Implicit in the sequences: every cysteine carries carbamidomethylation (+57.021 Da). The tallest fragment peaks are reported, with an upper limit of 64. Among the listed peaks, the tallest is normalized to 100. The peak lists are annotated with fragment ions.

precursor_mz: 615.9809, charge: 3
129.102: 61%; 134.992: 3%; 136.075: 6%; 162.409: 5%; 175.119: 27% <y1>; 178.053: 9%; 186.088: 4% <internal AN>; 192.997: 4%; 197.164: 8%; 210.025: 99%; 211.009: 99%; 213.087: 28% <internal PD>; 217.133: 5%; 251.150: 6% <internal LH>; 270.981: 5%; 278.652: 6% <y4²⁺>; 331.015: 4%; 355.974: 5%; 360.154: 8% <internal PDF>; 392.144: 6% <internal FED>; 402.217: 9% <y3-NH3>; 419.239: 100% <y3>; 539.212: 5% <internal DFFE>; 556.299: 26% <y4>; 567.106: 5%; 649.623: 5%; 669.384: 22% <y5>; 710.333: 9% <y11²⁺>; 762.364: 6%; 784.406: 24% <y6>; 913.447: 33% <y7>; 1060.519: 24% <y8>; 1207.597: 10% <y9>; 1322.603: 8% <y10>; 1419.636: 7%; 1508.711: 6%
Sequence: KIANPDFFEDLHPFR
Match probability: 99%
Molecular formula: C87H124N22O23
Precursor mass error: -0.1 ppm
Explained intensity: 51%
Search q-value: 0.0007
From protein: Calnexin (LOC106604570, A0A1S3RSJ5)
Residues: 421-435
Observed mass: 1844.921 Da
Residues the ladder does not order: K1-N4, P13-F14

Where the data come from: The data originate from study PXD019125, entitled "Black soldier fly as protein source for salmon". The sample is from Salmo salar. Skin mucus soluble protein (20 µg in PBS, pH 8 with ammonium bicarbonate) digested with trypsin overnight; nanoLC (Ultimate 3000) coupled to Q Exactive LC-MS/MS; MaxQuant label-free (MaxLFQ) quantification against salmon proteome. Conditions of this sample: material: skin mucus; time: 7 weeks of feeding. The peptides result from digestion with trypsin. Setup: Q Exactive, HCD.